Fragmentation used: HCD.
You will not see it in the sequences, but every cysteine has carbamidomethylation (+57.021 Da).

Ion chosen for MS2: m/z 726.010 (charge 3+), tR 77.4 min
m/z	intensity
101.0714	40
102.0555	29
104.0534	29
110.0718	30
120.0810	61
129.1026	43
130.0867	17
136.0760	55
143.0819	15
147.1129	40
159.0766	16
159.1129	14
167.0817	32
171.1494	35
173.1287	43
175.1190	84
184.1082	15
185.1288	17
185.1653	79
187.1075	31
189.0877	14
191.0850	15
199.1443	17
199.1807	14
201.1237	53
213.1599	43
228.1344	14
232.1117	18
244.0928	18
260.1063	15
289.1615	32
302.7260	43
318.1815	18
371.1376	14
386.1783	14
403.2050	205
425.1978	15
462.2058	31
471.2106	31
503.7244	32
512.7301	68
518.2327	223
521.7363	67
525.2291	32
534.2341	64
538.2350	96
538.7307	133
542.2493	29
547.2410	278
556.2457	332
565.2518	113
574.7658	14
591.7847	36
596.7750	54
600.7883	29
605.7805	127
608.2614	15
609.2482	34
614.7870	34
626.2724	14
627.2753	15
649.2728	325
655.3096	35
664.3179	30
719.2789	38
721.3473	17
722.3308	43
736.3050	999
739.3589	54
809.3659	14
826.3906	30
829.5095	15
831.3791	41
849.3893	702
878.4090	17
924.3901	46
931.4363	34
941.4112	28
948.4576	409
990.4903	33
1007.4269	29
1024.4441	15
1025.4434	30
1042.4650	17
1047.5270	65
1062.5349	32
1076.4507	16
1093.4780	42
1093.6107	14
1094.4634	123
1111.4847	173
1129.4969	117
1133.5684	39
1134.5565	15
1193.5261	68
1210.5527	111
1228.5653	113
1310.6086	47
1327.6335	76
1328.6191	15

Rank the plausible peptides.
1) QMQTHISDTSVVLSMDNNR	0.99

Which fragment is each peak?
175.1190: y1 +R; 289.1615: y2 +N; 403.2050: y3 +N; 518.2327: y4 +D; 649.2728: y5 +M; 736.3050: y6 +S; 849.3893: y7 +L; 425.1978: y7^2; 948.4576: y8 +V; 1047.5270: y9 +V; 1134.5565: y10 +S; 260.1063: b2 +QM; 626.2724: b5 +QTH; 739.3589: b6 +I; 826.3906: b7 +S; 941.4112: b8 +D; 471.2106: b8^2; 1042.4650: b9 +T; 521.7363: b9^2; 1129.4969: b10 +S; 565.2518: b10^2; 1228.5653: b11 +V; 614.7870: b11^2; 1327.6335: b12 +V; 664.3179: b12^2; 386.1783: y3-17; 719.2789: y6-17; 831.3791: y7-18; 931.4363: y8-17; 371.1376: b3-17; 608.2614: b5-18; 609.2482: b5-17; 721.3473: b6-18; 722.3308: b6-17; 809.3659: b7-17; 924.3901: b8-17; 462.2058: b8-18^2; 1024.4441: b9-18; 1025.4434: b9-17; 512.7301: b9-18^2; 1111.4847: b10-18; 556.2457: b10-18^2; 1210.5527: b11-18; 605.7805: b11-18^2; 1310.6086: b12-17; 655.3096: b12-18^2; 878.4090: b16-18^2; 101.0714: a1; 232.1117: a2; 159.1129: int SV-28; 171.1494: int VV-28; 173.1287: int IS-28; 185.1653: int VL-28; 187.1075: int SV; 189.0877: int TS; 199.1443: int VV; 201.1237: int IS; 213.1599: int VL; 104.0534: imm(M); 110.0718: imm(H)